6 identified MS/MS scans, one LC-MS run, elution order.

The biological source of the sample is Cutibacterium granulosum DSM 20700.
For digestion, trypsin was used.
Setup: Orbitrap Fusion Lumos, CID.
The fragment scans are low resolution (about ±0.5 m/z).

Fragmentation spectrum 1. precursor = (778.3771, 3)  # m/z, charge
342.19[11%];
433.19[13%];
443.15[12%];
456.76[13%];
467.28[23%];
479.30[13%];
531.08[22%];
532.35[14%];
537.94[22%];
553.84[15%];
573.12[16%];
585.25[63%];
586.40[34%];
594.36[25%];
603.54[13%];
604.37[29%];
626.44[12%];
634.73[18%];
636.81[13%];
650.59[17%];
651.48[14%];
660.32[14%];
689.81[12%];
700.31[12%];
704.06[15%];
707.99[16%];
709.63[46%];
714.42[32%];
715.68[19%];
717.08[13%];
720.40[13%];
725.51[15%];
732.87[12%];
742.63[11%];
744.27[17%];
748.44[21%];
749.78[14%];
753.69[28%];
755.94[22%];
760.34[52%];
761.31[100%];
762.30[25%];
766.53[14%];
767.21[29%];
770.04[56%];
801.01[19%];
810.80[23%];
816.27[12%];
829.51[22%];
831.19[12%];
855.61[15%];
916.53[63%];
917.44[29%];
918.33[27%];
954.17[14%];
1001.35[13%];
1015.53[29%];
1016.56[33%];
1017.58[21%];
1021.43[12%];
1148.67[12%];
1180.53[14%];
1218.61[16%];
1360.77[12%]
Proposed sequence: (pyro)-QGAARPTHTASGSLVSDEPEPSR - 90%
Modifications: cyclisation to pyroglutamate on the N-terminus; Elemental formula: C96H153N31O37; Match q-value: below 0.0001; Protein match: DUF3097 domain-containing protein (L860_05035, A0A9X5LUI1)
Explained peaks:
342.19[11%] "none";
433.19[13%] "none";
443.15[12%] "none";
456.76[13%] "none";
467.28[23%] "b(5)";
479.30[13%] "none";
531.08[22%] "none";
532.35[14%] "none";
537.94[22%] "none";
553.84[15%] "none";
573.12[16%] "none";
585.25[63%] "y(5)";
586.40[34%] "none";
594.36[25%] "b(13)-18^2+";
603.54[13%] "b(13)^2+";
604.37[29%] "none";
626.44[12%] "none";
634.73[18%] "none";
636.81[13%] "y(12)^2+";
650.59[17%] "none";
651.48[14%] "none";
660.32[14%] "none";
689.81[12%] "none";
700.31[12%] "none";
704.06[15%] "none";
707.99[16%] "none";
709.63[46%] "b(15)^2+";
714.42[32%] "y(6)";
715.68[19%] "none";
717.08[13%] "none";
720.40[13%] "none";
725.51[15%] "none";
732.87[12%] "none";
742.63[11%] "none";
744.27[17%] "none";
748.44[21%] "none";
749.78[14%] "none";
753.69[28%] "none";
755.94[22%] "none";
760.34[52%] "none";
761.31[100%] "none";
762.30[25%] "none";
766.53[14%] "y(15)^2+";
767.21[29%] "none";
770.04[56%] "none";
801.01[19%] "none";
810.80[23%] "b(17)^2+";
816.27[12%] "none";
829.51[22%] "y(7)";
831.19[12%] "none";
855.61[15%] "none";
916.53[63%] "y(8)";
917.44[29%] "y(8) iso1";
918.33[27%] "none";
954.17[14%] "none";
1001.35[13%] "none";
1015.53[29%] "y(9)";
1016.56[33%] "none";
1017.58[21%] "none";
1021.43[12%] "none";
1148.67[12%] "none";
1180.53[14%] "none";
1218.61[16%] "none";
1360.77[12%] "none"

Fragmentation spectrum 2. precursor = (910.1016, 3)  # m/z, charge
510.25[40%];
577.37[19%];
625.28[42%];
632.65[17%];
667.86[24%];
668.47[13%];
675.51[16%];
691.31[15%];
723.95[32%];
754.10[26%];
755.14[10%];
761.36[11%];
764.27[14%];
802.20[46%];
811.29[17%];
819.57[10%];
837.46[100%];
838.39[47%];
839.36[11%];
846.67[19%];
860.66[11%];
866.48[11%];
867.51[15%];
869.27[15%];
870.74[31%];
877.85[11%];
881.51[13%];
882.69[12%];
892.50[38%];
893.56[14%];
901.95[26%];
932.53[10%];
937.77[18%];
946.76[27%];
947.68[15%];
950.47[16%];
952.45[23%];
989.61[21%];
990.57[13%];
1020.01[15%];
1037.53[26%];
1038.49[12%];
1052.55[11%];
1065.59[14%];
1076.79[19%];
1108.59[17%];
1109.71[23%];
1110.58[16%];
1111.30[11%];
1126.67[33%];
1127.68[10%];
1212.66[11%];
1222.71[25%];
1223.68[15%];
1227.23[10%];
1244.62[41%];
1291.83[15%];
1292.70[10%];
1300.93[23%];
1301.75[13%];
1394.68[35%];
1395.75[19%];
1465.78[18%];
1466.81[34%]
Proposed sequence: KLGYDIAVEHHAGDNASLPDDAYEK - 99%
Modifications: none; Elemental formula: C119H178N32O42; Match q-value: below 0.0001
Explained peaks:
510.25[40%] "y(4)";
577.37[19%] "b(5)";
625.28[42%] "y(5)";
632.65[17%] "b(11)^2+";
667.86[24%] "b(12)^2+";
668.47[13%] "none";
675.51[16%] "none";
691.31[15%] "none";
723.95[32%] "none";
754.10[26%] "b(14)^2+";
755.14[10%] "none";
761.36[11%] "none";
764.27[14%] "none";
802.20[46%] "y(15)^2+";
811.29[17%] "none";
819.57[10%] "none";
837.46[100%] "y(7)";
838.39[47%] "y(7) iso1";
839.36[11%] "none";
846.67[19%] "b(16)^2+";
860.66[11%] "b(8)";
866.48[11%] "none";
867.51[15%] "none";
869.27[15%] "none";
870.74[31%] "y(16)^2+";
877.85[11%] "none";
881.51[13%] "none";
882.69[12%] "none";
892.50[38%] "none";
893.56[14%] "none";
901.95[26%] "none";
932.53[10%] "y(8)-18";
937.77[18%] "none";
946.76[27%] "b(18)^2+";
947.68[15%] "none";
950.47[16%] "y(8)";
952.45[23%] "none";
989.61[21%] "b(9)";
990.57[13%] "b(9) iso1";
1020.01[15%] "y(19)^2+";
1037.53[26%] "y(9)";
1038.49[12%] "y(9) iso1";
1052.55[11%] "b(20)^2+";
1065.59[14%] "none";
1076.79[19%] "y(20)^2+";
1108.59[17%] "y(10)";
1109.71[23%] "none";
1110.58[16%] "none";
1111.30[11%] "none";
1126.67[33%] "b(10)";
1127.68[10%] "b(10) iso1";
1212.66[11%] "none";
1222.71[25%] "y(11)";
1223.68[15%] "y(11) iso1";
1227.23[10%] "b(23)^2+";
1244.62[41%] "none";
1291.83[15%] "b(24)^2+ or y(24)-18^2+";
1292.70[10%] "none";
1300.93[23%] "y(24)^2+";
1301.75[13%] "none";
1394.68[35%] "y(13)";
1395.75[19%] "y(13) iso1";
1465.78[18%] "y(14)";
1466.81[34%] "none"

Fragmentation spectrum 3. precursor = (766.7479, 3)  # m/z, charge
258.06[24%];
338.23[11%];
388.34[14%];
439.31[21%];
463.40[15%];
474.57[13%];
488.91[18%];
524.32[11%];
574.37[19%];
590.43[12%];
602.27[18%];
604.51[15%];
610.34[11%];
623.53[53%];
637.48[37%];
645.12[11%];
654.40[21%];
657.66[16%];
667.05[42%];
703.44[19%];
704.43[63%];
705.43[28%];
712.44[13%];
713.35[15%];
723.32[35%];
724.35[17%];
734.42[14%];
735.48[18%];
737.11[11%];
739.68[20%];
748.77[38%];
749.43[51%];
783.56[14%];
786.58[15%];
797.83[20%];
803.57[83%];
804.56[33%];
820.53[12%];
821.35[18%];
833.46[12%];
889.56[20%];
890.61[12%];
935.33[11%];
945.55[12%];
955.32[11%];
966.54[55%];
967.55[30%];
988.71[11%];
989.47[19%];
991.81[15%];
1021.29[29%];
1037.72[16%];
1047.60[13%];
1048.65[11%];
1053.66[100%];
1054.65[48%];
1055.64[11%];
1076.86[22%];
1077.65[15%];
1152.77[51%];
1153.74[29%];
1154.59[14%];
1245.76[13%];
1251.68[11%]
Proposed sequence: AWKAEHPGAVVVSYVNTTAAVK - 99%
Modifications: none; Elemental formula: C105H164N28O30; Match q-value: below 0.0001; Protein match: Quinolinate synthase (L860_05395, A0A9X5R1C0)
Explained peaks:
258.06[24%] "b(2)";
338.23[11%] "none";
388.34[14%] "y(4)";
439.31[21%] "b(4)-18 or b(8)^2+";
463.40[15%] "none";
474.57[13%] "none";
488.91[18%] "none";
524.32[11%] "b(10)^2+";
574.37[19%] "none";
590.43[12%] "y(6)";
602.27[18%] "none";
604.51[15%] "none";
610.34[11%] "none";
623.53[53%] "b(12)^2+";
637.48[37%] "none";
645.12[11%] "none";
654.40[21%] "none";
657.66[16%] "none";
667.05[42%] "b(13)^2+";
703.44[19%] "none";
704.43[63%] "y(7)";
705.43[28%] "y(7) iso1";
712.44[13%] "none";
713.35[15%] "none";
723.32[35%] "b(6)";
724.35[17%] "b(6) iso1";
734.42[14%] "none";
735.48[18%] "none";
737.11[11%] "none";
739.68[20%] "none";
748.77[38%] "b(14)^2+";
749.43[51%] "none";
783.56[14%] "none";
786.58[15%] "none";
797.83[20%] "b(15)^2+";
803.57[83%] "y(8)";
804.56[33%] "y(8) iso1";
820.53[12%] "b(7)";
821.35[18%] "none";
833.46[12%] "none";
889.56[20%] "none";
890.61[12%] "none";
935.33[11%] "none";
945.55[12%] "none";
955.32[11%] "none";
966.54[55%] "y(9)";
967.55[30%] "y(9) iso1";
988.71[11%] "none";
989.47[19%] "none";
991.81[15%] "b(19)^2+";
1021.29[29%] "y(20)^2+";
1037.72[16%] "none";
1047.60[13%] "b(10)";
1048.65[11%] "none";
1053.66[100%] "y(10)";
1054.65[48%] "y(10) iso1";
1055.64[11%] "none";
1076.86[22%] "b(21)^2+";
1077.65[15%] "none";
1152.77[51%] "y(11)";
1153.74[29%] "y(11) iso1";
1154.59[14%] "none";
1245.76[13%] "b(12)";
1251.68[11%] "y(12)"

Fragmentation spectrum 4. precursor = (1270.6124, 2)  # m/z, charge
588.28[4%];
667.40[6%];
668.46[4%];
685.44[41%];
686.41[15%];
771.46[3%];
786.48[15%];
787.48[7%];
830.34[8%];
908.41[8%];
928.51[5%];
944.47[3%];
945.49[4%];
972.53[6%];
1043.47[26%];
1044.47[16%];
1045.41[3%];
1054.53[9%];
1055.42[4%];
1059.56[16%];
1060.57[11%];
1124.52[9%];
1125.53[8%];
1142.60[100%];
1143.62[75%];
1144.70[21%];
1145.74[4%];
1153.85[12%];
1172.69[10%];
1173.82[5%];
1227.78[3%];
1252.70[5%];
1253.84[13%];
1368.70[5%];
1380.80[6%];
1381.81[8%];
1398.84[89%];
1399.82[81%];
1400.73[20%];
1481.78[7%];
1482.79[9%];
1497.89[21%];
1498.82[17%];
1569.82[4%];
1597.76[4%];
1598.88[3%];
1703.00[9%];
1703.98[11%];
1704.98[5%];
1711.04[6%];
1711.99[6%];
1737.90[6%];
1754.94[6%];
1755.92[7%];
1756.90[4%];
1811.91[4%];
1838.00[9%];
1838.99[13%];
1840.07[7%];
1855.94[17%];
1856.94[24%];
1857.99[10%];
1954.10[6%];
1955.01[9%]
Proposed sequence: YAHSGAGGENVVPELSWTPGPEGTK - 99%
Modifications: none; Elemental formula: C112H166N30O38; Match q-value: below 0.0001; Protein match: Phosphatidylethanolamine-binding protein (L860_06590, A0A9X5R3N1)
Explained peaks:
588.28[4%] "y(6)";
667.40[6%] "y(7)-18";
668.46[4%] "none";
685.44[41%] "y(7)";
686.41[15%] "y(7) iso1";
771.46[3%] "none";
786.48[15%] "y(8)";
787.48[7%] "y(8) iso1";
830.34[8%] "b(9)";
908.41[8%] "none";
928.51[5%] "b(18)^2+";
944.47[3%] "b(10)";
945.49[4%] "none";
972.53[6%] "y(9)";
1043.47[26%] "b(11)";
1044.47[16%] "b(11) iso1";
1045.41[3%] "none";
1054.53[9%] "none";
1055.42[4%] "none";
1059.56[16%] "y(10)";
1060.57[11%] "y(10) iso1";
1124.52[9%] "b(12)-18";
1125.53[8%] "none";
1142.60[100%] "b(12)";
1143.62[75%] "b(12) iso1";
1144.70[21%] "none";
1145.74[4%] "none";
1153.85[12%] "y(23)^2+";
1172.69[10%] "y(11)";
1173.82[5%] "y(11) iso1";
1227.78[3%] "none";
1252.70[5%] "none";
1253.84[13%] "none";
1368.70[5%] "b(14)";
1380.80[6%] "y(13)-18";
1381.81[8%] "y(13)-17";
1398.84[89%] "y(13)";
1399.82[81%] "y(13) iso1";
1400.73[20%] "none";
1481.78[7%] "b(15)";
1482.79[9%] "none";
1497.89[21%] "y(14)";
1498.82[17%] "y(14) iso1";
1569.82[4%] "none";
1597.76[4%] "none";
1598.88[3%] "none";
1703.00[9%] "none";
1703.98[11%] "none";
1704.98[5%] "none";
1711.04[6%] "y(16)";
1711.99[6%] "y(16) iso1";
1737.90[6%] "b(17)-17";
1754.94[6%] "b(17)";
1755.92[7%] "b(17) iso1";
1756.90[4%] "none";
1811.91[4%] "none";
1838.00[9%] "b(18)-18";
1838.99[13%] "b(18)-17";
1840.07[7%] "none";
1855.94[17%] "b(18)";
1856.94[24%] "b(18) iso1";
1857.99[10%] "none";
1954.10[6%] "y(19)";
1955.01[9%] "none"

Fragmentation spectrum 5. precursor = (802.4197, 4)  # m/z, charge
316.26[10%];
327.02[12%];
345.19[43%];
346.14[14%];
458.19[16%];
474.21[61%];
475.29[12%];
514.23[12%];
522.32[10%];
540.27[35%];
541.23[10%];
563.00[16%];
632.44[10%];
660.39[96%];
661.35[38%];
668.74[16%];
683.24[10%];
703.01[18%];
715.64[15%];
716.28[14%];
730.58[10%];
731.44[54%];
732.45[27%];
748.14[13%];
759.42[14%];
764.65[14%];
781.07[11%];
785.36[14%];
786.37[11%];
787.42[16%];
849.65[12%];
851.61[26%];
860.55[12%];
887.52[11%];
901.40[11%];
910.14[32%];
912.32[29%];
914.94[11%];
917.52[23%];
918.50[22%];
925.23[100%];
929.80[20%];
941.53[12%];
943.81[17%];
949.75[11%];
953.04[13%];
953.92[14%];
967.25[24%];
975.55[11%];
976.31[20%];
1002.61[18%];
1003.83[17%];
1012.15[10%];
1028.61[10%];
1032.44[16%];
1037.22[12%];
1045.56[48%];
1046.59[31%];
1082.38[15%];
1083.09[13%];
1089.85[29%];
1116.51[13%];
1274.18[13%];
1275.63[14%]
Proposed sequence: LTGTLGGHKPQGGSLLTTVNASAQDAAWEGLR - 90%
Modifications: none; Elemental formula: C138H224N42O46; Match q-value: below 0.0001; Protein match: Cell division protein FtsI (H641_03972, U1GG02)
Explained peaks:
316.26[10%] "none";
327.02[12%] "none";
345.19[43%] "y(3)";
346.14[14%] "none";
458.19[16%] "none";
474.21[61%] "y(4)";
475.29[12%] "y(4) iso1";
514.23[12%] "none";
522.32[10%] "none";
540.27[35%] "b(17)^3+";
541.23[10%] "none";
563.00[16%] "none";
632.44[10%] "none";
660.39[96%] "y(5)";
661.35[38%] "y(5) iso1";
668.74[16%] "none";
683.24[10%] "none";
703.01[18%] "b(15)^2+";
715.64[15%] "none";
716.28[14%] "none";
730.58[10%] "none";
731.44[54%] "y(6)";
732.45[27%] "y(6) iso1";
748.14[13%] "none";
759.42[14%] "b(16)^2+";
764.65[14%] "none";
781.07[11%] "none";
785.36[14%] "none";
786.37[11%] "none";
787.42[16%] "none";
849.65[12%] "none";
851.61[26%] "b(18)-18^2+";
860.55[12%] "b(18)^2+";
887.52[11%] "none";
901.40[11%] "none";
910.14[32%] "b(19)^2+";
912.32[29%] "none";
914.94[11%] "none";
917.52[23%] "y(8)";
918.50[22%] "none";
925.23[100%] "none";
929.80[20%] "none";
941.53[12%] "none";
943.81[17%] "none";
949.75[11%] "none";
953.04[13%] "none";
953.92[14%] "none";
967.25[24%] "b(20)^2+";
975.55[11%] "none";
976.31[20%] "none";
1002.61[18%] "none";
1003.83[17%] "none";
1012.15[10%] "none";
1028.61[10%] "none";
1032.44[16%] "none";
1037.22[12%] "b(22)-18^2+";
1045.56[48%] "y(9)";
1046.59[31%] "y(9) iso1";
1082.38[15%] "none";
1083.09[13%] "none";
1089.85[29%] "none";
1116.51[13%] "y(10)";
1274.18[13%] "b(27)^2+";
1275.63[14%] "none"

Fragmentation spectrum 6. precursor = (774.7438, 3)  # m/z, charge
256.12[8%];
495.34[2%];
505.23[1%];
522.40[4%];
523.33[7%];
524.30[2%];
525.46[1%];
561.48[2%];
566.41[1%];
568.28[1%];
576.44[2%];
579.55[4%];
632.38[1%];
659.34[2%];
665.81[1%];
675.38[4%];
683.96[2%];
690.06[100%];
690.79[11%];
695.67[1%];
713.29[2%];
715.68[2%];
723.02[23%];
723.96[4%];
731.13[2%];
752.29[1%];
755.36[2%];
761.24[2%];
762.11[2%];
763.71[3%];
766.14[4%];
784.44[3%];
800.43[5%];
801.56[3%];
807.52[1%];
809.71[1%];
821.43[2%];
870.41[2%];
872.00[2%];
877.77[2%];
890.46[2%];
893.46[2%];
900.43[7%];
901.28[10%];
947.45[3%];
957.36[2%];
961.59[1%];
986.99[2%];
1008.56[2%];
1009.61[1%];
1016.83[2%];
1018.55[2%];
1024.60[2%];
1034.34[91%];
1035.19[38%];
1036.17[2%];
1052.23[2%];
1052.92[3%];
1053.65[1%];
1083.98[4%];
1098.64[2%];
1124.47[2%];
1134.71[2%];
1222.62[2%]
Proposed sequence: GVVPGLGTVLVGDDPASHQYVGGK - 90%
Modifications: none; Elemental formula: C103H164N28O33; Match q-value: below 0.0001
Explained peaks:
256.12[8%] "b(3)";
495.34[2%] "none";
505.23[1%] "none";
522.40[4%] "y(10)^2+";
523.33[7%] "none";
524.30[2%] "none";
525.46[1%] "none";
561.48[2%] "none";
566.41[1%] "none";
568.28[1%] "none";
576.44[2%] "none";
579.55[4%] "none";
632.38[1%] "none";
659.34[2%] "none";
665.81[1%] "none";
675.38[4%] "none";
683.96[2%] "none";
690.06[100%] "y(21)^3+";
690.79[11%] "none";
695.67[1%] "none";
713.29[2%] "none";
715.68[2%] "none";
723.02[23%] "y(22)^3+";
723.96[4%] "none";
731.13[2%] "none";
752.29[1%] "none";
755.36[2%] "none";
761.24[2%] "none";
762.11[2%] "none";
763.71[3%] "none";
766.14[4%] "none";
784.44[3%] "none";
800.43[5%] "none";
801.56[3%] "none";
807.52[1%] "none";
809.71[1%] "none";
821.43[2%] "y(16)^2+";
870.41[2%] "none";
872.00[2%] "none";
877.77[2%] "none";
890.46[2%] "none";
893.46[2%] "none";
900.43[7%] "none";
901.28[10%] "none";
947.45[3%] "none";
957.36[2%] "none";
961.59[1%] "none";
986.99[2%] "none";
1008.56[2%] "none";
1009.61[1%] "none";
1016.83[2%] "none";
1018.55[2%] "none";
1024.60[2%] "none";
1034.34[91%] "y(21)^2+";
1035.19[38%] "none";
1036.17[2%] "none";
1052.23[2%] "none";
1052.92[3%] "none";
1053.65[1%] "none";
1083.98[4%] "none";
1098.64[2%] "none";
1124.47[2%] "none";
1134.71[2%] "none";
1222.62[2%] "none"